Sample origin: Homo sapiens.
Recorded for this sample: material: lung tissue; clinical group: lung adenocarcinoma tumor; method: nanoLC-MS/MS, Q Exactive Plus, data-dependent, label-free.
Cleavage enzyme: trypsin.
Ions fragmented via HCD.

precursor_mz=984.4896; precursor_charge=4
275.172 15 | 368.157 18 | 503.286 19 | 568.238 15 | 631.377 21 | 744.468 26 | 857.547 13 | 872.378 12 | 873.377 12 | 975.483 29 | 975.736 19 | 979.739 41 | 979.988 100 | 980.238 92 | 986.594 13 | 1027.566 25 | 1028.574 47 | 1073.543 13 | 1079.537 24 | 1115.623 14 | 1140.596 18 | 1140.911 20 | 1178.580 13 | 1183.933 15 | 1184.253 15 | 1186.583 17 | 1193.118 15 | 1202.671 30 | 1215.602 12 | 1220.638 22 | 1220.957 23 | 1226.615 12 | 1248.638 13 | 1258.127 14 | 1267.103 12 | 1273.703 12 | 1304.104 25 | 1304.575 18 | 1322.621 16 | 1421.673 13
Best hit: EQQEAIEHIDEVQNEIDRLNEQASEEILKVEQK selected as M+1
Assignment confidence: probable, 90%
Could also be: nothing close
Explained intensity: 59%
Protein match: Protein SET (SET, Q01105)
Position in protein: 40-72
Species: Homo sapiens
Precursor neutral mass: 3933.929 Da (M+1 peak)
Assignments: y2 275.172, b3-H2O 368.157, y4 503.286, b5-H2O 568.238, y5 631.377, y6 744.468, y7 857.547, parent-H2O++++ 979.739, parent-NH3++++ 979.988, parent-NH3++++ isotope 980.238, y8 986.594, y9 1115.623, y29+++ 1140.596, y20++ 1193.118, y10 1202.671, y21-NH3++ 1248.638, b21++ 1267.103, y11 1273.703, b11-H2O 1304.575, b22-NH3++ 1322.621, b12 1421.673